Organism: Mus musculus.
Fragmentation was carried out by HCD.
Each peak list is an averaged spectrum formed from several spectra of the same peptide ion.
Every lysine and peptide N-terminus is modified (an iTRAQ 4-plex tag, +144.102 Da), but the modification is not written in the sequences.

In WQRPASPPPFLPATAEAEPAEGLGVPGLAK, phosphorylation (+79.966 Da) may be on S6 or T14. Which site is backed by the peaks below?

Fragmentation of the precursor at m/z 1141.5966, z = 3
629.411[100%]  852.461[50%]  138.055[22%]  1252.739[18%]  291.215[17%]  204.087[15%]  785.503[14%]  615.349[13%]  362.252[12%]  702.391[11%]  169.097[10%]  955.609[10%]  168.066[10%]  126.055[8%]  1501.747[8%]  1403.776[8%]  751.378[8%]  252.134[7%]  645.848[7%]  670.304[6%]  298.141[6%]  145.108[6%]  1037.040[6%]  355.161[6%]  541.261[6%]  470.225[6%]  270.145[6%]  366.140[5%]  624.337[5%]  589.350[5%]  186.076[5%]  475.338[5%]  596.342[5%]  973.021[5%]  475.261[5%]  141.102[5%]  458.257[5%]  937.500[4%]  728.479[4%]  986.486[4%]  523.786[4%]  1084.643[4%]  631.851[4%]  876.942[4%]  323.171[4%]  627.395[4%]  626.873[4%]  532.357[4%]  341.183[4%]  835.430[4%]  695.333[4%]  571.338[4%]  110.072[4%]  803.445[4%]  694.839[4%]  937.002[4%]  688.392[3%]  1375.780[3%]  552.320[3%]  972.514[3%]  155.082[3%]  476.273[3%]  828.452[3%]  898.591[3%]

b10++ at 694.839 and b13++ at 835.430 will fit S6 but will not fit T14. WQRPAS(+79.97)PPPFLPATAEAEPAEGLGVPGLAK, modified at S6.

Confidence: 0.99
Ion assignments: y5 at 629.411, b6-H3PO4 at 852.461, y12 at 1252.739, y1 at 291.215, y7 at 785.503, b3 at 615.349, y2 at 362.252, b11-H3PO4++ at 702.391, int PA at 169.097, y9 at 955.609, b11 at 1501.747, b11-H3PO4 at 1403.776, b11++ at 751.378, int PAT-H2O at 252.134, b10-H3PO4++ at 645.848, int AEP at 298.141, whole tag at 145.108, b18-H3PO4++ at 1037.040, int PAEG at 355.161, int PATAEA at 541.261, int PATAE at 470.225, int PAT at 270.145, y3 at 475.338, b17-H3PO4++ 13C at 973.021, b7-H3PO4++ at 475.261, int PA-CO at 141.102, b16-H3PO4++ 13C at 937.500, y6 at 728.479, b8-H3PO4++ at 523.786, y10 at 1084.643, b14-H2O++ at 876.942, y12++ at 626.873, y4 at 532.357, int PATA at 341.183, b13++ at 835.430, b10++ 13C at 695.333, b10++ at 694.839, b16-H3PO4++ at 937.002, int PPPFL at 552.320, b17-H3PO4++ at 972.514, int PG at 155.082, y8 at 898.591